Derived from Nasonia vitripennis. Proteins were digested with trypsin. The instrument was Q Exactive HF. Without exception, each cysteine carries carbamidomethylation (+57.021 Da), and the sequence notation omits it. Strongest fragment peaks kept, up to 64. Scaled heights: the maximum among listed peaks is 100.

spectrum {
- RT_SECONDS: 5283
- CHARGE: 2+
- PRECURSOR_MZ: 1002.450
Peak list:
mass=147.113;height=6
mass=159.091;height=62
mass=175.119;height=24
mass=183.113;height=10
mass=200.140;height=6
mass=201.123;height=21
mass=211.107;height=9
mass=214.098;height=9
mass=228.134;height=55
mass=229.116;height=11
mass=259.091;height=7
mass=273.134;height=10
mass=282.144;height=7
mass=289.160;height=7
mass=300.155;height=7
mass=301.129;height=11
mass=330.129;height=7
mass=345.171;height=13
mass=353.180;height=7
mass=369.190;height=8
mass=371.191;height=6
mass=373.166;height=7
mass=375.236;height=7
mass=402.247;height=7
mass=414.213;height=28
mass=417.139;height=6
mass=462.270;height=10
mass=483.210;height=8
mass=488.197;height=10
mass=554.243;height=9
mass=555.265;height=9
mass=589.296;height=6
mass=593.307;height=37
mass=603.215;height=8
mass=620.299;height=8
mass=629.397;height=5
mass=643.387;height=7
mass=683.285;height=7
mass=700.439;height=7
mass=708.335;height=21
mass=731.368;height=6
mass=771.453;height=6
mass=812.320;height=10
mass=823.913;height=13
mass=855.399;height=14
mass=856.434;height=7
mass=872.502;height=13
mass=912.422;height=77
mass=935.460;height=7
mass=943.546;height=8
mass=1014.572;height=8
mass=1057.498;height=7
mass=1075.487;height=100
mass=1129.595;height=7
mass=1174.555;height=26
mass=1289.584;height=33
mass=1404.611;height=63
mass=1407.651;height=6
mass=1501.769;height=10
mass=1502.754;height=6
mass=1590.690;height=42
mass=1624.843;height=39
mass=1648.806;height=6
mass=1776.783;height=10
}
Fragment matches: 175.119 -> y1, 375.236 -> y3, 462.270 -> y4, 593.307 -> y5, 708.335 -> y6, 855.399 -> y7, 912.422 -> y8, 1075.487 -> y9, 1174.555 -> y10, 1289.584 -> y11, 1404.611 -> y12, 1590.690 -> y13, 1776.783 -> y14, 228.134 -> b2, 414.213 -> b3, 211.107 -> b2-NH3, 200.140 -> a2, 183.113 -> int SI-H2O, 201.123 -> int SI, 273.134 -> int NW-CO, 301.129 -> int NW, 330.129 -> int DDV, 345.171 -> int WW-CO, 373.166 -> int WW, 417.139 -> int WDD, 603.215 -> int WWDD, 159.091 -> Imm-W
Suggested sequence: INWWDDVYGFDMSSIR 99%
Formula: C92H126N22O27S
Monoisotopic mass: 2002.8883 Da
Intensity explained: 69%
Cleavages seen: 13 of 15
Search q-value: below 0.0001
Order taken from the database: I1-N2, S14-I15